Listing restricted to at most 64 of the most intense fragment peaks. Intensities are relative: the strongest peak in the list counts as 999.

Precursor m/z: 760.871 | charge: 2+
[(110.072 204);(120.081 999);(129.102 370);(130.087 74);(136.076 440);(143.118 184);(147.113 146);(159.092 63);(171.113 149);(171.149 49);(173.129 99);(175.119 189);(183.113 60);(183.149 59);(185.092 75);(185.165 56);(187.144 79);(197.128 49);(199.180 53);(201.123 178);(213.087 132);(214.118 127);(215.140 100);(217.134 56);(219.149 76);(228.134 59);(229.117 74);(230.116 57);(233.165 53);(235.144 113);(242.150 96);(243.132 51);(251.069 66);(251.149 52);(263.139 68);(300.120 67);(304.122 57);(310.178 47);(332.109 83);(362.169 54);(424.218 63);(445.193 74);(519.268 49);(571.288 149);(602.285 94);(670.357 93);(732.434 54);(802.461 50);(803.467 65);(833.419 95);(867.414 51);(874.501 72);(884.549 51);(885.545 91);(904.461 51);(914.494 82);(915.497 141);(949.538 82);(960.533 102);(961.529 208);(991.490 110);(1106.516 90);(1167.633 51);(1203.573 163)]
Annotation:
ion	m/z
y1+ +K	147.113
y2+ +Y	310.178
y3+ +N	424.218
y4+ +F	571.288
y5+ +V	670.357
y6+ +Y	833.419
y7+ +A	904.461
y8+ +S	991.490
y9+ +D	1106.516
y10+ +P	1203.573
y10++	602.285
b2+ +GI	171.113
y1-H2O+	129.102
y1-NH3+	130.087
a2+	143.118
PD-CO internal	185.092
PD internal	213.087
YV-CO internal	235.144
YV internal	263.139
PDS internal	300.120
imm. F	120.081
imm. Y	136.076
Best match: GIFPDSAYVFNYK - confident, 99%
Modifications: none
Share of listed intensity explained: 52%
Bonds covered: 11 of 12
Neutral mass: 1519.727 Da
Residues whose order the peaks leave open: G1-I2
Further peaks fit a co-eluting peptide: ISEDISAAVISAWR, 2+, precursor 759.40. Ions: y1+ 175.119, b2+ 201.123, b4+ 445.193, y4+ 519.268, y7+ 802.461, y9+ 960.533

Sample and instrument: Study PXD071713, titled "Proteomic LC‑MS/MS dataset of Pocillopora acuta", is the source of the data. The sample is from Pocillopora acuta. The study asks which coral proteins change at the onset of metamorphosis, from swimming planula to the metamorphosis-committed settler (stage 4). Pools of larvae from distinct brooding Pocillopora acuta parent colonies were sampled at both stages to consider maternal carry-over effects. Recorded for this sample: material: whole larvae (pool of 10); time: stage 4 settler. The protease here was trypsin. Which instrument and fragmentation? Q Exactive HF and HCD.